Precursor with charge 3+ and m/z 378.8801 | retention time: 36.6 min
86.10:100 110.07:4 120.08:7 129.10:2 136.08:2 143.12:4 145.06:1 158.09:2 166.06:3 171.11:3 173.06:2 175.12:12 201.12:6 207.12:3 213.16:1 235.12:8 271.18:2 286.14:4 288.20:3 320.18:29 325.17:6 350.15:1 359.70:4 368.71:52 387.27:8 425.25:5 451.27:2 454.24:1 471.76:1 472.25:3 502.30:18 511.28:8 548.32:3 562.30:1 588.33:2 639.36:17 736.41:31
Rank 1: LGDLPHDVLR
Estimated probability: 99%
PTMs: none; Formula: C50H83N15O15; Theoretical neutral mass: 1133.6193 Da; Intensity explained: 90%; Bond coverage: 9 of 9; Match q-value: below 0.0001; Protein: Amidohydrolase-related domain-containing protein (FRAAL3096, Q0RL65); Residues: 367-376; Organism: Frankia alni; Measured neutral mass: 1133.618 Da; Stretches of unproven order: none
Peak labels:
86.10  Imm-L/I
110.07  Imm-H
143.12  a2
145.06  int GD-CO
158.09  y1-NH3
171.11  b2
173.06  int GD
175.12  y1
207.12  int PH-CO
213.16  int VL
235.12  int PH
271.18  y2-NH3
286.14  b3
288.20  y2
320.18  y5²⁺
350.15  int PHD
359.70  y6-H2O²⁺
368.71  y6²⁺
387.27  y3
425.25  y7²⁺
471.76  b9-H2O²⁺
502.30  y4
511.28  y9²⁺
562.30  int PHDVL
639.36  y5
736.41  y6

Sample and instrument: Derived from Frankia alni ACN14a. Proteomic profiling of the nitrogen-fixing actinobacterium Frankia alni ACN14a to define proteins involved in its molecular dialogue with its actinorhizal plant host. Sample conditions: strain: ACN14a. Cleaved with trypsin. Instrument used: Q Exactive.